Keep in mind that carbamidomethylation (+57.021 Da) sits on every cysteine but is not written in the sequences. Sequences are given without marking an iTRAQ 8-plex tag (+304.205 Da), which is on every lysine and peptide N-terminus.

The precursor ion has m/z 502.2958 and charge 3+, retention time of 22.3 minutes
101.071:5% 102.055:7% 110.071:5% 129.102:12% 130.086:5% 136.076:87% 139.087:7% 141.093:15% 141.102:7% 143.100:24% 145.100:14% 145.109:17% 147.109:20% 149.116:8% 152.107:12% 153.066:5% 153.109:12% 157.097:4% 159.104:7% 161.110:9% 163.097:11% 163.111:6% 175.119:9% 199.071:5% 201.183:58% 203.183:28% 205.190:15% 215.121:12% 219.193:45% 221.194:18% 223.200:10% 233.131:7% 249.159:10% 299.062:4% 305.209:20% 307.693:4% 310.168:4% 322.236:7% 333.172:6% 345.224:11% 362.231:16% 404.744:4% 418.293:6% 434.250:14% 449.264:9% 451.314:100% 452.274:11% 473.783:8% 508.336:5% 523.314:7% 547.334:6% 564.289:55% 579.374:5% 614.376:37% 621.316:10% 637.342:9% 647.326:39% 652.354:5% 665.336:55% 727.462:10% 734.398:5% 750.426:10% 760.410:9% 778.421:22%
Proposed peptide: GSDTILYK
Confidence in the match: 0.99
Theoretical neutral mass: 1503.8758 Da; Error: -6.8 ppm; Intensity explained: 47%; Cleavages seen: 7 of 7; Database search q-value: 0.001; Protein match: 4-alpha-glucanotransferase (MAE_54130, B0JGG9); Residues the ladder does not order: none
Assignments: y1+ at 451.314 | Y immonium at 136.076 | b4+ at 665.336 | b3+ at 564.289 | b4-H2O+ at 647.326 | y2+ at 614.376 | b5+ at 778.421 | tag ion at 305.209 | b1+ at 362.231 | y3+ at 727.462 | a5+ at 750.426 | a4+ at 637.342 | b2+ at 449.264 | b5-H2O+ at 760.410 | y2++ at 307.693

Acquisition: The biological source of the sample is Microcystis aeruginosa. The study asks how phosphorus limitation changes the proteome of the bloom-forming cyanobacterium Microcystis aeruginosa FACHB-905 and its microcystin production. Cultures were grown for 7 days at 5.4, 0.054 or 0 mg/L phosphorus, and biological replicates were combined in one 8-plex iTRAQ experiment. The runs are the 15 SCX fractions of that single labelled mixture. Digestion of the proteins employed trypsin. Recorded with HCD fragmentation (instrument: Q Exactive HF).